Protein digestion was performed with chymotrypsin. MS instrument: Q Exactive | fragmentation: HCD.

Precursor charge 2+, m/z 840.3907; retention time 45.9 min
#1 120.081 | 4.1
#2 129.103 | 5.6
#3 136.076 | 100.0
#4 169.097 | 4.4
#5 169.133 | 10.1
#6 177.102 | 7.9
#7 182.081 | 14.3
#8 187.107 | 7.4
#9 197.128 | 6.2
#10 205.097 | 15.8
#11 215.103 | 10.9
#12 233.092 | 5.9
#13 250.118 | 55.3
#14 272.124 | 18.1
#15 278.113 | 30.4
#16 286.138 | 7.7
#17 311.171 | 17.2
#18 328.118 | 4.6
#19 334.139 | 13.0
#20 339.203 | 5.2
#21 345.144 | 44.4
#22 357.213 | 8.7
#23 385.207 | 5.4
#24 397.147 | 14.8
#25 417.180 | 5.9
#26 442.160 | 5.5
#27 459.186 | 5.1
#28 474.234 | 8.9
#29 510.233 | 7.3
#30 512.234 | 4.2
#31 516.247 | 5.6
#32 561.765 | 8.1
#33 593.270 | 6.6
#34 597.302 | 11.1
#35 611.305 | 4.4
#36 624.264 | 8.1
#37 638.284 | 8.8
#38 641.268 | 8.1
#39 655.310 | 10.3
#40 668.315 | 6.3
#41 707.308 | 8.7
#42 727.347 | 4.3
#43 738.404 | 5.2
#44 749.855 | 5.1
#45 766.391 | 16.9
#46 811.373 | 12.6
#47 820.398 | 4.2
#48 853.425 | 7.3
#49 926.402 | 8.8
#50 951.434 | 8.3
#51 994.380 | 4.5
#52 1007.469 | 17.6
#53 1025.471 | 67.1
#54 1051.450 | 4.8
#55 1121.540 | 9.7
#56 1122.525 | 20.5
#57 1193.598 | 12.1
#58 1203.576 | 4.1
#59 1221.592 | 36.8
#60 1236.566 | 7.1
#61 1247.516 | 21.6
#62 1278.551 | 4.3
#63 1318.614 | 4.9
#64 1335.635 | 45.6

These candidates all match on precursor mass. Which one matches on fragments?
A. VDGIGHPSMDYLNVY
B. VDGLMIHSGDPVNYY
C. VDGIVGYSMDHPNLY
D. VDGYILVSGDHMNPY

Answer: B

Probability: 99%
Marked peaks:
  136.076 immonium Y
  169.133 int. PV-CO
  182.081 y1
  187.107 a2
  197.128 int. PV
  215.103 b2
  250.118 int. NY-CO
  272.124 b3
  278.113 int. NY
  286.138 int. DGL
  311.171 int. PVN
  345.144 y2
  357.213 a4
  385.207 b4
  397.147 int. HSGD
  417.180 int. DGLM
  442.160 y3-NH3
  459.186 y3
  474.234 int. PVNY
  516.247 b5
  561.765 b11^2+
  611.305 b12^2+
  638.284 y5-NH3
  655.310 y5
  668.315 b13^2+
  749.855 b14^2+
  766.391 b7
  853.425 b8
  1007.469 b10-H2O
  1025.471 b10
  1051.450 y9
  1122.525 b11
  1193.598 a12
  1203.576 b12-H2O
  1221.592 b12
  1278.551 y11-NH3
  1318.614 b13-NH3
  1335.635 b13